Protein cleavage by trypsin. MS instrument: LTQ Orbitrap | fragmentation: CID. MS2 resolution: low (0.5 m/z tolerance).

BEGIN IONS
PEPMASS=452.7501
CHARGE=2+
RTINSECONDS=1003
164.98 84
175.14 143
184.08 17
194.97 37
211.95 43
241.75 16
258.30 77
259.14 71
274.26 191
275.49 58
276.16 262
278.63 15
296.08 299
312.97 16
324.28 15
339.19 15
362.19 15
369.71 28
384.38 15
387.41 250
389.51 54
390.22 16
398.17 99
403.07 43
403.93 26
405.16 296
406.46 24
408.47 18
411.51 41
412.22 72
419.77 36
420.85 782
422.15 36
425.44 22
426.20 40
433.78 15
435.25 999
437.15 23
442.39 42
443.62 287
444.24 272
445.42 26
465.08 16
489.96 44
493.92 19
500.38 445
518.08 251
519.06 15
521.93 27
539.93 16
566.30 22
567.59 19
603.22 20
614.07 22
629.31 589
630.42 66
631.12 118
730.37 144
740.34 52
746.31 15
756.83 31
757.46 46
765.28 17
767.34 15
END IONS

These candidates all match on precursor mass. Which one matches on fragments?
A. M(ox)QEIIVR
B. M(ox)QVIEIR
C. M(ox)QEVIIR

Answer: A

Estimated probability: 99%
Ions assigned:
m/z 629.31: y5+
m/z 500.38: y4+
m/z 405.16: b3+
m/z 443.62: precursor-H2O++
m/z 276.16: b2+
m/z 387.41: y3+
m/z 274.26: y2+
m/z 730.37: b6+
m/z 175.14: y1+
m/z 630.42: y5+ isotope
m/z 757.46: y6+